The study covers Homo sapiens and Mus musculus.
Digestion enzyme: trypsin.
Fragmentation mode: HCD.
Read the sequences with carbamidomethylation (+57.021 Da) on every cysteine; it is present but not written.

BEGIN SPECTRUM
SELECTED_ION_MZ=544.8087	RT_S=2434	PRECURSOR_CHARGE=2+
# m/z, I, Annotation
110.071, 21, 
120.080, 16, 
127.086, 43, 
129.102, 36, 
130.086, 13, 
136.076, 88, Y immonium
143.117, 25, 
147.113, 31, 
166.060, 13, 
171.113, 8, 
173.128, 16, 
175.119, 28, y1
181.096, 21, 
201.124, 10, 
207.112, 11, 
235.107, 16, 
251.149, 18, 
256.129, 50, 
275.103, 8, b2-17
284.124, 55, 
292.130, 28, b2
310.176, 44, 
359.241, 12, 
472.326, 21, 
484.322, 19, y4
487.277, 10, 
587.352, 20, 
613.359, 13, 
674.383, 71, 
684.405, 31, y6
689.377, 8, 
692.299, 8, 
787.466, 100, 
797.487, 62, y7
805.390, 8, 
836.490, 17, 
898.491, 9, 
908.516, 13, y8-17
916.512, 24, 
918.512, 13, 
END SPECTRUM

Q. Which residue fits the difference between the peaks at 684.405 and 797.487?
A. The match is leucine or isoleucine (L/I): gap 113.082, residue mass 113.084.

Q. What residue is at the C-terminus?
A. Arginine (R).

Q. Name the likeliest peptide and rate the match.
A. YQLAEPVIR - confident, 99%